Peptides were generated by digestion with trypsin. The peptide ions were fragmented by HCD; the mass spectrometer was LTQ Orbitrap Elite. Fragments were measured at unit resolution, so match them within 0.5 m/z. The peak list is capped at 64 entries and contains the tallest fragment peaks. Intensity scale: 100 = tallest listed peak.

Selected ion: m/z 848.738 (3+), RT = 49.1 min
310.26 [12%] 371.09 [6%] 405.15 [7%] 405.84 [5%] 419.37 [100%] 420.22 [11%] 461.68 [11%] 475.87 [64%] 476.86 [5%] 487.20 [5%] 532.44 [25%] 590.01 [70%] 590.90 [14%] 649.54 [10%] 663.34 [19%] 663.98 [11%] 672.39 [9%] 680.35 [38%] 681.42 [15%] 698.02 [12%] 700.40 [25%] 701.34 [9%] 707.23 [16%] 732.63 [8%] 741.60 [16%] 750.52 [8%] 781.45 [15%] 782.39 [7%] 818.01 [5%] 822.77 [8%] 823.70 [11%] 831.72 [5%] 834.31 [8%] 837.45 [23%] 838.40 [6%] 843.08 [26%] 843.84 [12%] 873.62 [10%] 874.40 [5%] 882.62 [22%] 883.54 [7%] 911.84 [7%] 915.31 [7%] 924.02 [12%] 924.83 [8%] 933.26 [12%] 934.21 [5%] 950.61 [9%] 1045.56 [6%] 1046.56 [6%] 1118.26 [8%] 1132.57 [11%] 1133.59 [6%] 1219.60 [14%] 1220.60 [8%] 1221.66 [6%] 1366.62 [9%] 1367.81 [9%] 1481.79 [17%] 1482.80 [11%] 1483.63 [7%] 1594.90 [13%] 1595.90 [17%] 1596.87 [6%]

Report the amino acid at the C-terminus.
K = lysine.

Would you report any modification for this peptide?
No reportable modification.

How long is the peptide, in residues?
Length: 23 residues.

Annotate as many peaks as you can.
y2	310.26
y6	680.35
y7	781.45
y9	1045.56
y10	1132.57
y11	1219.60
y12	1366.62
y14	1594.90
b5	487.20
b7	700.40
b8	837.45
b8++	419.37
b9	950.61
b9++	475.87
b10++	532.44
b11++	590.01
b13++	707.23
b14++	750.52
b17++	933.26
b21++	1118.26
b10-NH3	1046.56
b13-H2O++	698.02
b16-H2O++	873.62
b17-H2O++	924.02
a7	672.39
y6-NH3 or b12++	663.34
y13++ or b14-H2O++	741.60
b16++ or y8	882.62
y13 or b14-H2O	1481.79
p-H2O+++	843.08
y6 isotope	681.42
b7 isotope	701.34
y7 isotope	782.39
b8 isotope	838.40
y10 isotope	1133.59
y11 isotope	1220.60
y12 isotope	1367.81

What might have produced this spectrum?
RASGDNVHIIDFSSYTTPGTDYK, probability 99%

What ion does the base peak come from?
What appears at m/z 419.37 is b8++, namely the first 8 residues (RASGDNVH), charge 2+.

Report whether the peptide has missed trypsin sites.
After R1; 1 in total.